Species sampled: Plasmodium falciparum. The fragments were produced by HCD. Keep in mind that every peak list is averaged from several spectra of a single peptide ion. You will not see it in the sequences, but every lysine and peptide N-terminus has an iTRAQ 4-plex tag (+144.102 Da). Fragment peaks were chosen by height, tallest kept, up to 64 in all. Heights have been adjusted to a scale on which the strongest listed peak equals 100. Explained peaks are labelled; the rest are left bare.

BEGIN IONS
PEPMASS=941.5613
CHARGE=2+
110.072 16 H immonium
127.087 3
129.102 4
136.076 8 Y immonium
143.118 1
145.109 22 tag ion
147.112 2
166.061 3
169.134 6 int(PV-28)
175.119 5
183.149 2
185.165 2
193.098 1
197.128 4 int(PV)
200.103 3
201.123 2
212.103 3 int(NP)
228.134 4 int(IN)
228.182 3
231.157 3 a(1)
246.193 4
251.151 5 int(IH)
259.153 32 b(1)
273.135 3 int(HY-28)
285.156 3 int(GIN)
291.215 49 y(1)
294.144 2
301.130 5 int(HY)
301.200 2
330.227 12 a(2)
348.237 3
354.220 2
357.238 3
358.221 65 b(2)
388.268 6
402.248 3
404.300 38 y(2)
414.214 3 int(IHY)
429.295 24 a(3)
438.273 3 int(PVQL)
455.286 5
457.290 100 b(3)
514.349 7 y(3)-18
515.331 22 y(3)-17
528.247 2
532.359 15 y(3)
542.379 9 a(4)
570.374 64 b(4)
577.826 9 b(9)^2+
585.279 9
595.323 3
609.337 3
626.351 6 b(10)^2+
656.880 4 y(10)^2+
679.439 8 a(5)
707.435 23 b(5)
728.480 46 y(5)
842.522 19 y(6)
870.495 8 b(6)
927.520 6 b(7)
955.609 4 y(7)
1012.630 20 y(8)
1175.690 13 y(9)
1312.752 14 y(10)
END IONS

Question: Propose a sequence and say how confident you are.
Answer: NVVIHYGINPVQLK - near certain

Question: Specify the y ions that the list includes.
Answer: y1, y2, y3, y5, y6, y7, y8, y9 and y10.